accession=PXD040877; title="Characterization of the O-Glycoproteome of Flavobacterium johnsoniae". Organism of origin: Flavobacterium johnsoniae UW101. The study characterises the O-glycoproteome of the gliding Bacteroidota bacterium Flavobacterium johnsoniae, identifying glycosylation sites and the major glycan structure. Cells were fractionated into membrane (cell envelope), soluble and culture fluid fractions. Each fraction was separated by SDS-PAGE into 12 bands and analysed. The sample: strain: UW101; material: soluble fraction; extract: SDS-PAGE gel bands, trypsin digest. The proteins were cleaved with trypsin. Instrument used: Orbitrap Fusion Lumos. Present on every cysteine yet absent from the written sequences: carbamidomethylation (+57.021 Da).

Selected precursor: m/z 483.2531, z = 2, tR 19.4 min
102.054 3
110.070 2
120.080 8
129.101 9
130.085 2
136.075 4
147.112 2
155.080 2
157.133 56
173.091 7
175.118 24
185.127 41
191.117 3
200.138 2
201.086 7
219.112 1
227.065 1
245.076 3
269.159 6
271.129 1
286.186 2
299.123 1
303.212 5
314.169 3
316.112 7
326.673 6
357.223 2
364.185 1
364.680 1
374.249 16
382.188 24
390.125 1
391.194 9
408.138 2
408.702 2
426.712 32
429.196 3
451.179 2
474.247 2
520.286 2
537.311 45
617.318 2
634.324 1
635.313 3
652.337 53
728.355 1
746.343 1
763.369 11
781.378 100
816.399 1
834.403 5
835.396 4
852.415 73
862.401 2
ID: LAEDYAKR
Match probability: 99%
Other contenders: none found
Theoretical neutral mass: 964.4978 Da
Precursor error: -6.4 ppm
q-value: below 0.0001
Protein: Oxidoreductase domain protein (Fjoh_1312, A5FKD1)
Measured neutral mass: 964.492 Da
Order not shown by the fragments: none
Explained peaks: imm E (102.054), imm Y (136.075), a(2)+ (157.133), int(AE-CO) (173.091), y(1)+ (175.118), b(2)+ (185.127), int(AK) (200.138), int(AE) (201.086), int(ED-H2O) (227.065), int(ED) (245.076), y(4)++ (269.159), y(2)-NH3+ (286.186), y(2)+ (303.212), b(3)+ (314.169), int(AED) (316.112), y(5)++ (326.673), y(3)-NH3+ (357.223), y(3)+ (374.249), y(6)-H2O++ (382.188), int(EDY-H2O) (390.125), y(6)++ (391.194), int(EDY) (408.138), y(7)++ (426.712), b(4)+ (429.196), precursor-H2O++ (474.247), y(4)-NH3+ (520.286), y(4)+ (537.311), y(5)-H2O+ (634.324), y(5)-NH3+ (635.313), y(5)+ (652.337), y(6)-H2O+ (763.369), y(6)+ (781.378), y(7)-H2O+ (834.403), y(7)-NH3+ (835.396), y(7)+ (852.415)